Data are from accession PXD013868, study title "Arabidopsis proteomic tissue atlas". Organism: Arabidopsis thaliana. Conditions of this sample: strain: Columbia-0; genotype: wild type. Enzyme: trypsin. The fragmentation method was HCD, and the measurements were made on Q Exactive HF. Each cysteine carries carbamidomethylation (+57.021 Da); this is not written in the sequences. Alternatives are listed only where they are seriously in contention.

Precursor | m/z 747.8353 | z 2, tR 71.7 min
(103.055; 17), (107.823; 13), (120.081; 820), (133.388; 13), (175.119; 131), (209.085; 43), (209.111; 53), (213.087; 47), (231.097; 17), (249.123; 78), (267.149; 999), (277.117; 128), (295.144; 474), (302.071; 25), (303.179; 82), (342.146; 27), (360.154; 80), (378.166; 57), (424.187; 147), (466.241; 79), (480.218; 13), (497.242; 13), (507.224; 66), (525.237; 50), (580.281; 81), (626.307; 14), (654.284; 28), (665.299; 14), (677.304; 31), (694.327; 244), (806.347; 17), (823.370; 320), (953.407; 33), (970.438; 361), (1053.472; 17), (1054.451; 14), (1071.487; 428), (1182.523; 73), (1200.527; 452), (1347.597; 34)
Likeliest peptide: FFETFENNYQR
Confidence in the match: high
Alternatives: none found
Calculated monoisotopic mass: 1493.6575 Da
Bonds covered: 10 of 10
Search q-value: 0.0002
Order taken from the database: none
Identified fragments:
120.081	imm. F
175.119	y1+
213.087	internal ET-H2O
231.097	internal ET
249.123	internal TF
267.149	a2+
277.117	internal FE
295.144	b2+
303.179	y2+
360.154	internal FET-H2O
378.166	internal FET
424.187	b3+
466.241	y3+
497.242	a4+
507.224	b4-H2O+
525.237	b4+
580.281	y4+
665.299	y10-H2O++
677.304	y5-NH3+
694.327	y5+
806.347	y6-NH3+
823.370	y6+
953.407	y7-NH3+
970.438	y7+
1053.472	y8-H2O+
1054.451	y8-NH3+
1071.487	y8+
1182.523	y9-H2O+
1200.527	y9+
1347.597	y10+